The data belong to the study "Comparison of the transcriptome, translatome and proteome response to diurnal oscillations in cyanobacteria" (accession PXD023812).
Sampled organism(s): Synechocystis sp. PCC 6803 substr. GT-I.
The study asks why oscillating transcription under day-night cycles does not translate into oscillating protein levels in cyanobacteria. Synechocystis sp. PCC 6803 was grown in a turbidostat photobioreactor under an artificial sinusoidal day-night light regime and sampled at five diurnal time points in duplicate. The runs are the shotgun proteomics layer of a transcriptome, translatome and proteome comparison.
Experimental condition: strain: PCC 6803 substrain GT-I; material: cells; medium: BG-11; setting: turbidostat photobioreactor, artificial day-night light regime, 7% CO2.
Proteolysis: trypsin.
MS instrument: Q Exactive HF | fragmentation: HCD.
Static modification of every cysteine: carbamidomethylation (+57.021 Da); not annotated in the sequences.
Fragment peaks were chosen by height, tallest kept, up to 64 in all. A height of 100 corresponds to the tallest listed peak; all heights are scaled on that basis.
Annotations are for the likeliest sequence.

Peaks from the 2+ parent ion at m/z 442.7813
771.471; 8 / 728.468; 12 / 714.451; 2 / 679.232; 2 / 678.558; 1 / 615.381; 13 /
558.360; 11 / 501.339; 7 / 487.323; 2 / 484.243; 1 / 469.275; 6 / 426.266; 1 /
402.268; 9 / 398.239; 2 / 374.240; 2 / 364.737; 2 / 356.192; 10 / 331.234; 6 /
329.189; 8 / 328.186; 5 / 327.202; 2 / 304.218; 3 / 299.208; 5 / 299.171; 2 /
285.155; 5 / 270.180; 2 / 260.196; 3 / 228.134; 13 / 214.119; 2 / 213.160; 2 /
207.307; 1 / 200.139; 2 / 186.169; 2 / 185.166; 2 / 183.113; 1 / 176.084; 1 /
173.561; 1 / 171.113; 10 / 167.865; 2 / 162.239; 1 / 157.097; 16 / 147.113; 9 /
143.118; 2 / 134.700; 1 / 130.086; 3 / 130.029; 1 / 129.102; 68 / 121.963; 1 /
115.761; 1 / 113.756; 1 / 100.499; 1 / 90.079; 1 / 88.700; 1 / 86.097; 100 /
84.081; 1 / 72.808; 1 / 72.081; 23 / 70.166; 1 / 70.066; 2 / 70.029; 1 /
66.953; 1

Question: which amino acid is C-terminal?
K, that is, lysine.

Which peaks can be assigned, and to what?
147.113	y1 +K
260.196	y2 +L
374.240	y3 +N
487.323	y4 +L
558.360	y5 +A
714.451	y7 +GV
771.471	y8 +G
171.113	b2 +LG
228.134	b3 +G
327.202	b4 +V
398.239	b5 +A
129.102	y1-H2O
130.086	y1-NH3
143.118	a2
200.139	a3
299.208	a4
214.119	internal GGV
285.155	internal GGVA
299.171	internal ALN
72.081	imm(V)
84.081	imm(K-NH3)
86.097	imm(L/I)

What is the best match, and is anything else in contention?
LGGVALNLK
Posterior probability: 99%
Another precursor seems to contribute: GVLNVAAIK [z=2] - b2 157.097, b3 270.180, y3 331.234, y4 402.268, y5 501.339, y6 615.381, y7 728.468